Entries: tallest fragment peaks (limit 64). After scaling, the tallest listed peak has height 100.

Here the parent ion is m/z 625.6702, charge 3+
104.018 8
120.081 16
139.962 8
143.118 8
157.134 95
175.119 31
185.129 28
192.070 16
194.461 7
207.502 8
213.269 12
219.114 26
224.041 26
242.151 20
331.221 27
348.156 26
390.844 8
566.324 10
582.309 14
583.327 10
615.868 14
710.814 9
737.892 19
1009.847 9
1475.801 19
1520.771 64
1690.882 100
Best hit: AIGLLEDLGAIEYADRR
Reliability: very likely
Theoretical neutral mass: 1873.9898 Da; From protein: Uncharacterized ABC transporter ATP-binding protein YlmA (ylmA, O31723); Position in protein: 122-138; Measured neutral mass: 1873.989 Da; Order not shown by the fragments: A1-I2, L5-D7, L8-D15
Labelled peaks:
104.018 8 ?
120.081 16 ?
139.962 8 ?
143.118 8 ?
157.134 95 a2+
175.119 31 y1+
185.129 28 b2+
192.070 16 ?
194.461 7 ?
207.502 8 ?
213.269 12 ?
219.114 26 ?
224.041 26 ?
242.151 20 b3+
331.221 27 y2+
348.156 26 ?
390.844 8 ?
566.324 10 ?
582.309 14 y10++
583.327 10 ?
615.868 14 ?
710.814 9 ?
737.892 19 ?
1009.847 9 ?
1475.801 19 ?
1520.771 64 y13+
1690.882 100 y15+

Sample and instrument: Material from Bacillus subtilis subsp. subtilis str. 168 was analysed. The sample: strain: 168. The protein sample was treated with trypsin for digestion. Acquisition was done on Q Exactive.